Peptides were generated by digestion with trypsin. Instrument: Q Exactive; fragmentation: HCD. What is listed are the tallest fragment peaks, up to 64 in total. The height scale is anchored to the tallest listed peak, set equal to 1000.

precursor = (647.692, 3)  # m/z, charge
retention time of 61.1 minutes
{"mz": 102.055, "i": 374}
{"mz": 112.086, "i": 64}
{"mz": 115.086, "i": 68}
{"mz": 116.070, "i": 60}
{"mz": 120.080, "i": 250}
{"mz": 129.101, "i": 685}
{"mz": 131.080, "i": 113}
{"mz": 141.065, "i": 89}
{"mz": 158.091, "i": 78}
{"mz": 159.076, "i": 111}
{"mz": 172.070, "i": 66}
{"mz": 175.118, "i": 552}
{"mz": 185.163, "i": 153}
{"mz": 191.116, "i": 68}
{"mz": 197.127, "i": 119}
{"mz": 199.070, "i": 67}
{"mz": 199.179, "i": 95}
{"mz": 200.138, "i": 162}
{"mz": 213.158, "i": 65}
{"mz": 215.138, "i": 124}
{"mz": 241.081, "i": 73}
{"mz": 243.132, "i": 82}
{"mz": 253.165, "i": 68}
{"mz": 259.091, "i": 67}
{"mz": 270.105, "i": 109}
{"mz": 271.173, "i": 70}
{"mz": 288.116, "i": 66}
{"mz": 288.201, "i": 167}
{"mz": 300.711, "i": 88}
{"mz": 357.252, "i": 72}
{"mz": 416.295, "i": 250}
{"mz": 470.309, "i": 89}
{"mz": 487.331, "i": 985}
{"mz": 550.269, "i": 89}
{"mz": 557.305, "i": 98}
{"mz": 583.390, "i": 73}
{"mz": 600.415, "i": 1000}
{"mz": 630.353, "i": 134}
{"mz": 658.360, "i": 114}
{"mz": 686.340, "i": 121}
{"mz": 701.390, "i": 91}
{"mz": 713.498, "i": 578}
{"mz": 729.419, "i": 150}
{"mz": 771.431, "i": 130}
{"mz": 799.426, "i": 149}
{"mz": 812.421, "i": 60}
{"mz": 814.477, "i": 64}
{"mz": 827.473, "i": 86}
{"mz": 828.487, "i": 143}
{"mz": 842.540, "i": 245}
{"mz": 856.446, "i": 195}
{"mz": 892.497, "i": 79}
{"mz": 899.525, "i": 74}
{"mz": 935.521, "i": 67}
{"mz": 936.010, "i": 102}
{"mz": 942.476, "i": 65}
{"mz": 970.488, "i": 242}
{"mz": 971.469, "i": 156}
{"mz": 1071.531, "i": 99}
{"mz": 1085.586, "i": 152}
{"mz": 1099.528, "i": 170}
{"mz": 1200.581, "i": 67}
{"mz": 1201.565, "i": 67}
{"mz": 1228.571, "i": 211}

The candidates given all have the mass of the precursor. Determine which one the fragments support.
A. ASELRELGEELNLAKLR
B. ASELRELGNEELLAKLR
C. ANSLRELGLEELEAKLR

The answer is B. Matched ions (b and y): 14 for A, 21 for B and 5 for C.

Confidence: 99%
Fragment ions: 175.118 (y1); 288.201 (y2); 416.295 (y3); 487.331 (y4); 600.415 (y5); 300.711 (y5^2); 713.498 (y6); 357.252 (y6^2); 842.540 (y7); 827.473 (y14^2); 935.521 (y16^2); 159.076 (b2); 288.116 (b3); 557.305 (b5); 686.340 (b6); 799.426 (b7); 856.446 (b8); 970.488 (b9); 1099.528 (b10); 550.269 (b10^2); 1228.571 (b11); 158.091 (y1-NH3); 271.173 (y2-NH3); 200.138 (y3-NH3^2); 470.309 (y4-NH3); 583.390 (y5-NH3); 141.065 (b2-H2O); 270.105 (b3-H2O); 131.080 (a2); 771.431 (a7); 1071.531 (a10); 1200.581 (a11); 172.070 (internal-GN); 215.138 (internal-EL-CO); 241.081 (internal-EE-H2O); 243.132 (internal-EL); 259.091 (internal-EE); 102.055 (imm E); 112.086 (imm R-NH3)